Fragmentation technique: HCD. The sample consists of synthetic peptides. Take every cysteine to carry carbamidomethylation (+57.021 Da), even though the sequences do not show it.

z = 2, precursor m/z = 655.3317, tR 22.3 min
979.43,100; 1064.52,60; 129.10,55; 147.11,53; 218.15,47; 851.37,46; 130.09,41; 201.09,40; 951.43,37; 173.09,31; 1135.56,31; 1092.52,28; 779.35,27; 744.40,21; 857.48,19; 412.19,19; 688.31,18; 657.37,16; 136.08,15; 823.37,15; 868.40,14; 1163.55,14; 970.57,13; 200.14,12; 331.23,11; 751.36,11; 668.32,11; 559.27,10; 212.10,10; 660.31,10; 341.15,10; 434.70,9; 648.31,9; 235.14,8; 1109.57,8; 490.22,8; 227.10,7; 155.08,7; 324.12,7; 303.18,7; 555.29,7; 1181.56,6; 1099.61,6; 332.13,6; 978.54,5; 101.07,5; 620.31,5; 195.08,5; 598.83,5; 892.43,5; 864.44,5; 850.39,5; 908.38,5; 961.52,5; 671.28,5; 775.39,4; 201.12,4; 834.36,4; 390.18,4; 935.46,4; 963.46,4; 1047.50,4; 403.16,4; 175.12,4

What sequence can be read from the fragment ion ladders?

Charge 2+ and m/z 655.3317 put the neutral mass of the precursor at 1308.649 Da.

Beginning at water plus a proton (19.018), read the y ions from the C-terminus:
y1 147.11: +128.09 = K
y2 218.15: +71.04 = A
y3 331.23: +113.08 = L/I
y ion 978.54: +647.31 = an unresolved gap
y ion 1109.57: +131.03 = M
Difference between MH+ and the last y ion: 200.09 = a gap, perhaps A + E

b ions read from the N-terminal end; the starting point is a proton (1.007):
b2 201.09: +200.08 = a gap, perhaps A + E
b3 332.13: +131.04 = M
b4 403.16: +71.03 = A
b5 559.27: +156.11 = R
b6 688.31: +129.04 = E
b7 851.37: +163.06 = Y
b8 979.43: +128.06 = Q
b9 1092.52: +113.09 = L/I
b10 1163.55: +71.03 = A
Remaining mass between the last b ion and MH+ - H2O: 128.10 = K

Putting the steps together: <gap 200.08>MAREYQLAK. This is not a full sequence. Any L could be I.

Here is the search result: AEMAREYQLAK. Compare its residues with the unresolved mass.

Gap 200.08 -> AE (200.080)
Total: 1308.650 Da calculated, 1308.649 Da from the precursor.

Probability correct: 99%
Annotated peaks: {"147.11": "y1", "218.15": "y2", "331.23": "y3", "978.54": "y8", "1109.57": "y9", "555.29": "y9++", "201.09": "b2", "332.13": "b3", "403.16": "b4", "559.27": "b5", "688.31": "b6", "851.37": "b7", "979.43": "b8", "490.22": "b8++", "1092.52": "b9", "1163.55": "b10", "129.10": "y1-H2O", "130.09": "y1-NH3", "200.14": "y2-H2O", "961.52": "y8-NH3", "671.28": "b6-NH3", "173.09": "a2", "660.31": "a6", "823.37": "a7", "951.43": "a8", "1064.52": "a9", "1135.56": "a10", "101.07": "immonium Q", "136.08": "immonium Y"}
Looks chimeric with: NPELLSPKEQR, charge 2, m/z 655.86; its peaks: y1 175.12, b2 212.10, y2 303.18, b3 341.15, y5 657.37, y6 744.40, y7 857.48, y8 970.57, y9 1099.61